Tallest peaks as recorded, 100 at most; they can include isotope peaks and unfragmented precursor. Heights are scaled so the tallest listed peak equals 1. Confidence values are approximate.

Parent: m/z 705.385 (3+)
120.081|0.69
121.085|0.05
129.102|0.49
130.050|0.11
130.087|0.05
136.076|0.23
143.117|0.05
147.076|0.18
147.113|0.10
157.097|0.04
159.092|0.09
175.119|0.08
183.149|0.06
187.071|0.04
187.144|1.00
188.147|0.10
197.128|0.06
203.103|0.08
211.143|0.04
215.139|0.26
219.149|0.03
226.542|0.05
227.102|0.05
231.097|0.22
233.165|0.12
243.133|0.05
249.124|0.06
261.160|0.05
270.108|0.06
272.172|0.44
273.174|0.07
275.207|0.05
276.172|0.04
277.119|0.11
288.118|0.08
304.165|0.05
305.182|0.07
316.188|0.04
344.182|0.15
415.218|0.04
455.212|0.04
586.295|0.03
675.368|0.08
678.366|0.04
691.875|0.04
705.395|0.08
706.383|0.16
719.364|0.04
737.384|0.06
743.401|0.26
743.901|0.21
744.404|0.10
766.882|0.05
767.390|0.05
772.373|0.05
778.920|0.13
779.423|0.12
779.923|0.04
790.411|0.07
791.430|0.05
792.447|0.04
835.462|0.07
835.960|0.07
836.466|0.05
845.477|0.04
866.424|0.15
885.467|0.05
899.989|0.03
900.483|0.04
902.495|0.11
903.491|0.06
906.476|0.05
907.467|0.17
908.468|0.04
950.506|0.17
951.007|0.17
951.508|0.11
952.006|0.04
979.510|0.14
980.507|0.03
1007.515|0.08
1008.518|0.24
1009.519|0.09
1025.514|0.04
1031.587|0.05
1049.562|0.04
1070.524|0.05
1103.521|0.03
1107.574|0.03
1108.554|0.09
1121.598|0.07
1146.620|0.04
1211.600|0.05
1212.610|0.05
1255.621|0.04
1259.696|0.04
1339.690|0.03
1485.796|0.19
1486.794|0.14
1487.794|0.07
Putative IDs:
* TITELAPELDKLAEEWKK (99%)
Calculated monoisotopic mass: 2113.1307 Da | Explained intensity: 45% | Cleavages seen: 12 of 17 | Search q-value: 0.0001 | Protein match: Fe-S oxidoreductase (Ferpe_0414, H9UAL1) | Residues: 419-436 | Taxon: Fervidobacterium pennivorans | Neutral mass: 2113.133 Da | Order not fixed by the main ion series: T1-I2, P7-E8, K11-L12, E14-W16
Assigned peaks: y1-H2O (129.102), y1-NH3 (130.087), y1 (147.113), immonium W (159.092), a2 (187.144), a2+i (188.147), b2-H2O (197.128), b2 (215.139), y2 (275.207), b3 (316.188), int ITE (344.182), int TELA (415.218), int PELD (455.212), y5 (719.364), y12²⁺ (743.401), y12²⁺+i (743.901), y12²⁺+2i (744.404), y13²⁺ (778.920), y13²⁺+i (779.423), y13²⁺+2i (779.923), y6 (790.411), y14²⁺ (835.462), y14²⁺+i (835.960), y14²⁺+2i (836.466), y15²⁺ (899.989), y15²⁺+i (900.483), y16²⁺ (950.506), y16²⁺+i (951.007), y16²⁺+2i (951.508), y16²⁺+3i (952.006), y8 (1031.587), y9 (1146.620), y10 (1259.696), y12 (1485.796), y12+i (1486.794), y12+2i (1487.794)

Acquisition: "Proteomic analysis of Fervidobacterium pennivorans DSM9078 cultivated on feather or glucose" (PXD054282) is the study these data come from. Source species: Fervidobacterium pennivorans DSM 9078. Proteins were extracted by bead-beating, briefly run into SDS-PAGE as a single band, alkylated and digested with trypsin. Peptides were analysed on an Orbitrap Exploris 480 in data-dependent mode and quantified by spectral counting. Sample conditions: strain: DSM 9078; genome: CP003260. Proteins were cut into peptides with trypsin. Instrument of acquisition: Orbitrap Exploris 480.